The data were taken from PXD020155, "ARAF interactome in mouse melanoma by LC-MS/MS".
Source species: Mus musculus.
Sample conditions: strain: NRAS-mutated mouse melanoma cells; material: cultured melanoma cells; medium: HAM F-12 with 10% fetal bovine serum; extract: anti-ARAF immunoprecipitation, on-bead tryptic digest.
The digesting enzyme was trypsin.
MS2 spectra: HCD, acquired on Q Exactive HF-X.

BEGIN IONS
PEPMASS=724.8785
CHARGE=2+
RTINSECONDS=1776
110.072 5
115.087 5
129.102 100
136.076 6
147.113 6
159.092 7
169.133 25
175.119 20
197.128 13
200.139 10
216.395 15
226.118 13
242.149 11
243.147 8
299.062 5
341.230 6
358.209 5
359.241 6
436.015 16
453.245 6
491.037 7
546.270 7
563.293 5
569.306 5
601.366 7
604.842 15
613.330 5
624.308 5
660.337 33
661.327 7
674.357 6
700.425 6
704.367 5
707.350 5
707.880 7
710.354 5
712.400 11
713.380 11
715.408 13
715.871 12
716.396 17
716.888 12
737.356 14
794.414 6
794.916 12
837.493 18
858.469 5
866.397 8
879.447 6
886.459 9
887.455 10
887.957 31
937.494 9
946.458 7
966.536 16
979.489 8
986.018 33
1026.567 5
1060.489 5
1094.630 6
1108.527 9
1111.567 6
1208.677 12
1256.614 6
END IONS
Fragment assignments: 175.119 is y1 +R, 563.293 is y4 +PQY, 737.356 is y6 +SS, 866.397 is y7 +E, 979.489 is y8 +I, 1108.527 is y9 +E, 341.230 is b3 +LAR, 712.400 is b6 +EIE, 886.459 is b8 +SS, 1111.567 is b10 +PQ, 546.270 is y4-NH3, 624.308 is y10-NH3++, 453.245 is b4-NH3, 1256.614 is b11-H2O, 858.469 is a8, 715.871 is precursor-H2O++, 136.076 is imm Y, 887.455 is b8 isotope
Candidate peptides:
- LAREIESSPQYR, 0.99
Modified residues: none | Elemental formula: C62H101N19O21 | Calculated mass: 1447.7419 Da | Error: +0.3 ppm | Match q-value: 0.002 | From protein: Ataxin-2-like protein (Atxn2l, Q7TQH0) | Neutral mass: 1447.742 Da | Specificity: one end was not made by the enzyme | Order not fixed by the main ion series: L1-R3, P9-Q10